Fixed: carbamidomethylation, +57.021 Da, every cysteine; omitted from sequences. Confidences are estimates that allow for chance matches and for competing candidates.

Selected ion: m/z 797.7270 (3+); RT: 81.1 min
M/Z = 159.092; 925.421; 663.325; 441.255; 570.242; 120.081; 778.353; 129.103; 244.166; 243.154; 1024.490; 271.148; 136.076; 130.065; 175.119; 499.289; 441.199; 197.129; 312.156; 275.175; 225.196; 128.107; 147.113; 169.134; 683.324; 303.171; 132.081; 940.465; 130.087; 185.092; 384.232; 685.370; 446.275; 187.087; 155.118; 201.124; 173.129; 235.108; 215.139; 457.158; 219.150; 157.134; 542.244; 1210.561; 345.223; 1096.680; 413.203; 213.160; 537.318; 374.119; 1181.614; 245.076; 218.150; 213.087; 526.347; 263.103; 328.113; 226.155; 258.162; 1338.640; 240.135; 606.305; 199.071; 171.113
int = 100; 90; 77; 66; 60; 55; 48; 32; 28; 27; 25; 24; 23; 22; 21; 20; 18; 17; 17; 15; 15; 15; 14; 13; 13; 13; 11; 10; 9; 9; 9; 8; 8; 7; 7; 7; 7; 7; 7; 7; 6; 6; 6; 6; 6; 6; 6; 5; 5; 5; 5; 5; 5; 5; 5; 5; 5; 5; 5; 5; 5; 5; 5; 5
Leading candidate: [+26.0157]-IGDEEIKEIGAWVFDGCTGLR, 0.90
Bond coverage: 16 of 20; Protein: Surface antigen BspA, putative (TDE_2258, Q73KG0); Residues: 90-110; Observed mass: 2390.159 Da
Peak labels:
imm(F)	120.081
imm(W)	159.092
a2	169.134
IG internal	171.113
y1	175.119
b2	197.129
FD-CO internal	235.108
DE internal	245.076
FD internal	263.103
b3	312.156
y3	345.223
DEE internal	374.119
a4	413.203
b4	441.199
y4	446.275
a5	542.244
b5	570.242
y5	606.305
y6	663.325
b6	683.324
y7	778.353
y8	925.421
b8	940.465
y9	1024.490
b11	1181.614
y10	1210.561
y12	1338.640

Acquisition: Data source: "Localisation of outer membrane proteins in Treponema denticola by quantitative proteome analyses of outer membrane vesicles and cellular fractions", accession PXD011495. The biological material was derived from Treponema denticola ATCC 35405. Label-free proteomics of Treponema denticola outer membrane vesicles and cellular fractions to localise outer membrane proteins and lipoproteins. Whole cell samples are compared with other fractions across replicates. Conditions of this sample: strain: ATCC 35405. Digest: trypsin. Instrument: Q Exactive, HCD.